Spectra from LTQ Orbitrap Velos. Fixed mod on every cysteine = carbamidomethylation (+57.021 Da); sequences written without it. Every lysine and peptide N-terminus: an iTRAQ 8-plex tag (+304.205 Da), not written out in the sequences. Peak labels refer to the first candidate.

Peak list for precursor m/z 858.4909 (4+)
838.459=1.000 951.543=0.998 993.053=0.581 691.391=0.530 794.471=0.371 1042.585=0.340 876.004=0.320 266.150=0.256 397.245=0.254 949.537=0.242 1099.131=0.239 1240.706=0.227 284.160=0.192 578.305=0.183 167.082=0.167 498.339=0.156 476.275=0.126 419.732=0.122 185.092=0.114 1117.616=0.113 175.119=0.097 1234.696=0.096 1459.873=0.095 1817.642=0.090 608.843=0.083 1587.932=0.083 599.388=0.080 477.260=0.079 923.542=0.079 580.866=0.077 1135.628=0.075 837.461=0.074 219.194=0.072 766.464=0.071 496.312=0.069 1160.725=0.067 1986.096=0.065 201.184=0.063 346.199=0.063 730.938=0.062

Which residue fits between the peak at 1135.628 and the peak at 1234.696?
The separation is 99.068, consistent with valine (V) at residue mass 99.068.

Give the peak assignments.
167.082: PS-H2O internal; 175.119: y1; 185.092: PS internal; 266.150: PSV-H2O internal; 284.160: PSV internal; 397.245: IPSV internal; 477.260: b2; 496.312: PSVLV internal; 498.339: y4; 578.305: b3; 580.866: y7²⁺; 599.388: y5; 691.391: b4; 794.471: y12²⁺; 838.459: b5; 876.004: y13²⁺; 923.542: a6; 949.537: y14²⁺; 951.543: b6; 993.053: y15²⁺; 1042.585: y16²⁺; 1099.131: y17²⁺; 1117.616: b8-H2O; 1135.628: b8; 1160.725: y7; 1234.696: b9; 1240.706: y20²⁺; 1459.873: y10; 1587.932: y12

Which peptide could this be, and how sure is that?
- GDTIFIPSVLVSFYGAALDEKTPLLR, 99%